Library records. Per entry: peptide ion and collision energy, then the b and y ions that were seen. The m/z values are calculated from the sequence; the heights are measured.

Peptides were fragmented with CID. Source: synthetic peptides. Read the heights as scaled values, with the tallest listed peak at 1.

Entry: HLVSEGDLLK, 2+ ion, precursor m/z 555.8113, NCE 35
973.556   0.19 <y9>
964.510   0.11 <b9>
860.472   1.00 <y8>
851.426   0.11 <b8>
761.404   0.28 <y7>
738.342   0.09 <b7>
674.372   0.02 <y6>
623.315   0.01 <b6>
566.293   0.03 <b5>
545.329   0.08 <y5>
488.308   0.01 <y4>
487.282   0.01 <y9^2>
482.759   0.01 <b9^2>
437.251   0.01 <b4>
430.740   0.01 <y8^2>
426.217   0.04 <b8^2>
381.206   0.01 <y7^2>
373.281   0.08 <y3>
350.219   0.07 <b3>
312.161   0.01 <b6^2>
273.168   0.01 <y5^2>
260.197   0.02 <y2>
251.150   0.38 <b2>

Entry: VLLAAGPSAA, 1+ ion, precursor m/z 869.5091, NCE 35
780.461   1.00 <b9>
770.441   0.01 <y9>
709.424   0.18 <b8>
657.357   0.12 <y8>
622.392   0.04 <b7>
544.273   0.14 <y7>
525.340   0.18 <b6>
473.235   0.26 <y6>
468.318   0.06 <b5>
402.198   0.20 <y5>
397.281   0.01 <b4>
345.177   0.11 <y4>
326.244   0.01 <b3>

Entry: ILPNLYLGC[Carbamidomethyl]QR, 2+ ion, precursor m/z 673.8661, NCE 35
1233.641   0.01 <y10>
1172.613   0.01 <b10>
1120.557   0.09 <y9>
1044.555   0.01 <b9>
1023.504   0.01 <y8>
909.461   0.02 <y7>
884.524   0.01 <b8>
827.503   0.04 <b7>
796.377   0.06 <y6>
714.419   0.03 <b6>
633.314   0.04 <y5>
617.324   0.02 <y10^2>
560.782   1.00 <y9^2>
551.355   0.03 <b5>
520.230   0.07 <y4>
512.256   0.01 <y8^2>
463.208   0.01 <y3>
455.234   0.01 <y7^2>
438.271   0.01 <b4>
398.692   0.01 <y6^2>
324.228   0.01 <b3>
317.160   0.01 <y5^2>
303.178   0.01 <y2>
227.175   0.01 <b2>

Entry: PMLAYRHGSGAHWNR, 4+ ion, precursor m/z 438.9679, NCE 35
1141.557   0.01 <b11>
1021.471   0.01 <y9>
1013.499   0.01 <b9>
884.412   0.01 <y8>
869.445   0.01 <b7>
828.402   0.01 <y14^2>
827.391   0.01 <y7>
762.882   0.08 <y13^2>
740.359   0.02 <y6>
732.386   0.01 <b6>
706.340   0.32 <y12^2>
683.337   0.01 <y5>
670.821   0.15 <y11^2>
639.812   0.08 <b12^2>
612.300   0.08 <y4>
589.290   0.04 <y10^2>
576.285   0.04 <b5>
571.282   0.25 <b11^2>
535.764   0.09 <b10^2>
526.918   0.08 <b14^3>
511.239   0.19 <y9^2>
475.241   0.40 <y3>
463.737   0.04 <b8^2>
442.710   0.02 <y8^2>
435.226   0.01 <b7^2>
426.877   1.00 <b12^3>
414.199   0.06 <y7^2>
413.222   0.06 <b4>
393.196   0.06 <y10^3>
381.191   0.07 <b11^3>
370.683   0.06 <y6^2>
366.697   0.10 <b6^2>
357.512   0.02 <b10^3>
342.185   0.08 <b3>
342.172   0.08 <y5^2>
341.162   0.03 <y9^3>
338.504   0.04 <b9^3>
306.654   0.18 <y4^2>
295.476   0.01 <y8^3>
290.487   0.02 <b7^3>
289.162   0.06 <y2>
276.468   0.01 <y7^3>
247.458   0.01 <y6^3>
238.124   0.02 <y3^2>
229.101   0.27 <b2>
228.451   0.01 <y5^3>
175.119   0.04 <y1>
145.085   0.01 <y2^2>

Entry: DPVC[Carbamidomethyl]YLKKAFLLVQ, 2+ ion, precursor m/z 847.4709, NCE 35
1547.865   0.01 <b13>
1481.855   0.01 <y12>
1448.797   0.03 <b12>
1382.786   0.03 <y11>
1335.713   0.11 <b11>
1222.756   0.11 <y10>
1222.629   0.11 <b10>
1075.560   0.10 <b9>
1059.693   0.04 <y9>
1004.523   0.06 <b8>
946.608   0.05 <y8>
876.428   0.04 <b7>
818.513   0.11 <y7>
789.957   1.00 <y13^2>
774.436   0.99 <b13^2>
748.333   0.30 <b6>
741.431   0.05 <y12^2>
724.902   0.45 <b12^2>
691.897   0.06 <y11^2>
690.419   0.01 <y6>
668.360   0.20 <b11^2>
635.249   0.15 <b5>
611.882   0.02 <y10^2>
611.818   0.02 <b10^2>
538.284   0.02 <b9^2>
530.350   0.01 <y9^2>
502.765   0.01 <b8^2>
472.313   0.12 <y4>
472.186   0.12 <b4>
359.229   0.01 <y3>
312.155   0.09 <b3>
246.145   0.01 <y2>

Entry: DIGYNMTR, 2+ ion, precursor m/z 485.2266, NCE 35
854.419   0.01 <y7>
795.334   0.05 <b7>
741.335   1.00 <y6>
694.286   0.03 <b6>
684.313   0.08 <y5>
563.246   0.03 <b5>
521.250   0.18 <y4>
449.203   0.11 <b4>
427.713   0.05 <y7^2>
407.207   0.08 <y3>
371.171   0.08 <y6^2>
286.140   0.04 <b3>
276.167   0.05 <y2>
261.129   0.01 <y4^2>
229.118   0.23 <b2>
175.119   0.04 <y1>

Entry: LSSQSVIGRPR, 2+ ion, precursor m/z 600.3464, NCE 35
1086.601   0.03 <y10>
1025.574   0.16 <b10>
999.569   0.07 <y9>
928.521   0.82 <b9>
912.537   0.10 <y8>
784.479   0.35 <y7>
772.420   0.01 <b8>
715.398   0.05 <b7>
697.447   0.28 <y6>
602.314   0.02 <b6>
543.804   0.45 <y10^2>
513.291   0.07 <b10^2>
503.246   0.08 <b5>
500.288   0.83 <y9^2>
485.294   1.00 <y4>
464.764   0.08 <b9^2>
456.772   0.26 <y8^2>
428.273   0.24 <y3>
416.214   0.06 <b4>
392.743   0.16 <y7^2>
349.227   0.12 <y6^2>
288.155   0.03 <b3>
272.172   0.91 <y2>
201.123   0.09 <b2>
175.119   0.10 <y1>

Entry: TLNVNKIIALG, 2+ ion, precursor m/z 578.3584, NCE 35
1080.678   0.01 <b10>
1054.662   0.01 <y10>
967.594   0.39 <b9>
941.578   0.10 <y9>
896.556   0.17 <b8>
827.535   0.02 <y8>
783.472   0.06 <b7>
728.466   0.06 <y7>
670.388   0.02 <b6>
614.424   0.01 <y6>
542.293   0.03 <b5>
540.842   1.00 <b10^2>
527.835   0.05 <y10^2>
486.329   0.01 <y5>
484.300   0.40 <b9^2>
471.293   0.01 <y9^2>
448.782   0.02 <b8^2>
428.250   0.09 <b4>
392.240   0.01 <b7^2>
373.245   0.02 <y4>
335.698   0.01 <b6^2>
329.182   0.02 <b3>
260.160   0.05 <y3>
215.139   0.03 <b2>
189.123   0.05 <y2>

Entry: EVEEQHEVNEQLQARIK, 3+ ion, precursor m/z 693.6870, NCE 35
1663.756   0.01 <b14>
1464.792   0.01 <y12>
1351.576   0.01 <b11>
1223.517   0.03 <b10>
1198.690   0.01 <y10>
1099.622   0.02 <y9>
1094.475   0.01 <b9>
985.579   0.03 <y8>
980.432   0.04 <b8>
975.506   0.02 <y16^2>
966.974   0.16 <b16^2>
925.971   1.00 <y15^2>
910.432   0.06 <b15^2>
881.364   0.02 <b7>
861.450   0.41 <y14^2>
856.536   0.07 <y7>
832.382   0.03 <b14^2>
796.929   0.40 <y13^2>
796.863   0.40 <b13^2>
752.321   0.03 <b6>
732.900   0.77 <y12^2>
732.834   0.77 <b12^2>
728.478   0.23 <y6>
676.292   0.19 <b11^2>
664.370   0.17 <y11^2>
615.394   0.36 <y5>
615.262   0.36 <b5>
612.262   0.35 <b10^2>
599.849   0.24 <y10^2>
550.315   0.17 <y9^2>
493.293   0.07 <y8^2>
487.335   0.21 <y4>
487.203   0.21 <b4>
441.185   0.01 <b7^2>
428.772   0.17 <y7^2>
416.298   0.06 <y3>
364.742   0.06 <y6^2>
358.161   0.02 <b3>
308.200   0.02 <y5^2>
260.197   0.03 <y2>
244.171   0.03 <y4^2>
229.118   0.02 <b2>

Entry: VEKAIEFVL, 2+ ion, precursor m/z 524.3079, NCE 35
948.540   0.02 <y8>
916.514   0.34 <b8>
819.497   0.24 <y7>
817.445   0.46 <b7>
691.403   0.04 <y6>
670.377   0.25 <b6>
620.365   0.03 <y5>
541.334   0.45 <b5>
507.281   0.41 <y4>
458.761   1.00 <b8^2>
428.250   0.04 <b4>
410.252   0.02 <y7^2>
409.226   0.12 <b7^2>
378.239   0.13 <y3>
357.213   0.07 <b3>
271.171   0.01 <b5^2>
231.170   0.19 <y2>
229.118   0.09 <b2>